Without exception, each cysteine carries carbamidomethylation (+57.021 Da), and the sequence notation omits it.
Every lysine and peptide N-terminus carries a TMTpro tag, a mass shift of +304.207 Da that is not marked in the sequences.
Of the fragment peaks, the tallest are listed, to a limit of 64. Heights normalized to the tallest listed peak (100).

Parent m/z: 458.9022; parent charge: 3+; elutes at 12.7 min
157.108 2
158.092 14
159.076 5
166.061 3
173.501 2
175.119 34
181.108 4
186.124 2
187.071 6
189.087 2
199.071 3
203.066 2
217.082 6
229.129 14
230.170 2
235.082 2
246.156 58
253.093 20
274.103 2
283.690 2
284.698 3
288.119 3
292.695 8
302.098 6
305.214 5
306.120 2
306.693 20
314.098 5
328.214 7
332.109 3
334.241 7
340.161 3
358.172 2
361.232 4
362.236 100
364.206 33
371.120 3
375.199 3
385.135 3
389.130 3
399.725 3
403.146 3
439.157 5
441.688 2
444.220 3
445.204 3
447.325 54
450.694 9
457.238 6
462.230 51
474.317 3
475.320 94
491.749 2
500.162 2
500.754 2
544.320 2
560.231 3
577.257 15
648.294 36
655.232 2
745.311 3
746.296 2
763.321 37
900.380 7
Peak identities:
175.119,y1
246.156,y2
375.199,y3
462.230,y4
577.257,y5
648.294,y6
763.321,y7
900.380,y8
450.694,y8(2+)
362.236,b1
475.320,b2
306.693,b3(2+)
364.206,b4(2+)
399.725,b5(2+)
457.238,b6(2+)
500.754,b7(2+)
157.108,y1-H2O
158.092,y1-NH3
229.129,y2-NH3
358.172,y3-NH3
444.220,y4-H2O
445.204,y4-NH3
560.231,y5-NH3
745.311,y7-H2O
746.296,y7-NH3
441.688,y8-H2O(2+)
491.749,b7-H2O(2+)
334.241,a1
447.325,a2
159.076,internal DA-CO
187.071,internal DA
189.087,internal SE-CO
199.071,internal SE-H2O
203.066,internal DS
217.082,internal SE
253.093,internal HD
274.103,internal ADS
288.119,internal SEA
302.098,internal DAD
314.098,internal DSE-H2O
332.109,internal DSE
389.130,internal DADS
403.146,internal ADSE
439.157,internal HDAD
305.214,cleaved tag
Likeliest peptide: GIHDADSEAR
Confidence in the match: 99%
Elemental formula: C50[13C]7H92N16[15N]2O21; Explained intensity: 92%; Bond coverage: 9 of 9; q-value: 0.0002; From protein: Cytoplasmic linker associated protein 1 (Clasp1, F1LNQ9); Position in protein: 494-503; Organism: Rattus norvegicus; Precursor neutral mass: 1373.685 Da; Order not shown by the fragments: none

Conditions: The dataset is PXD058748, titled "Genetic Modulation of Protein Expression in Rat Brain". The origin of the sample is Rattus norvegicus. Conditions of this sample: material: whole brain. Proteins were subjected to digestion with trypsin. Spectra were recorded on Orbitrap Fusion using HCD fragmentation.